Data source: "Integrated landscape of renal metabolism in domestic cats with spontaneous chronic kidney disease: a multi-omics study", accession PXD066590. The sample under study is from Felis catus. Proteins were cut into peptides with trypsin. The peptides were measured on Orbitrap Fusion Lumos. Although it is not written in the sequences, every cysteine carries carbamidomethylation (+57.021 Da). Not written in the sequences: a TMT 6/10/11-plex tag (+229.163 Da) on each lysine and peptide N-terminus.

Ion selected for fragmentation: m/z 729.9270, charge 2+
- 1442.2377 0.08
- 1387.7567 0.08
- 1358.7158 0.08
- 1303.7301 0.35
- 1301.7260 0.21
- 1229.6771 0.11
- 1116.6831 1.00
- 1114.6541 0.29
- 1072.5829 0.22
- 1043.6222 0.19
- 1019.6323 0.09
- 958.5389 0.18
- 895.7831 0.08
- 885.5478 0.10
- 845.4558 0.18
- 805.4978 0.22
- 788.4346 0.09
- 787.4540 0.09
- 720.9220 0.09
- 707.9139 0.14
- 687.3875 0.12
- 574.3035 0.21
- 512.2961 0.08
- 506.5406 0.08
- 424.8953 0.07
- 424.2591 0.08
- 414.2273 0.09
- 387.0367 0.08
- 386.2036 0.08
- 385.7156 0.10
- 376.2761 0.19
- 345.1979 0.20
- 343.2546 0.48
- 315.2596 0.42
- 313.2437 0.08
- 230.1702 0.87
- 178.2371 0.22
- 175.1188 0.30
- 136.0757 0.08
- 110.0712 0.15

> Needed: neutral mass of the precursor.
Evaluating 2 × (m/z − 1.00728) gives 1457.839 Da.

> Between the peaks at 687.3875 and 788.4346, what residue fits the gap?
A difference of 101.0471 is observed; it matches threonine (T), residue mass 101.0477.

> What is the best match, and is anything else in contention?
DAGTITGLNVLR - very high

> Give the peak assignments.
175.1188 [y1] | 230.1702 [tag ion] | 345.1979 [b1] | 386.2036 [int(TGLN)] | 574.3035 [b4] | 687.3875 [b5] | 720.9220 [p-H2O++] | 788.4346 [b6] | 845.4558 [b7] | 885.5478 [y8] | 958.5389 [b8] | 1043.6222 [y10] | 1072.5829 [b9] | 1114.6541 [y11]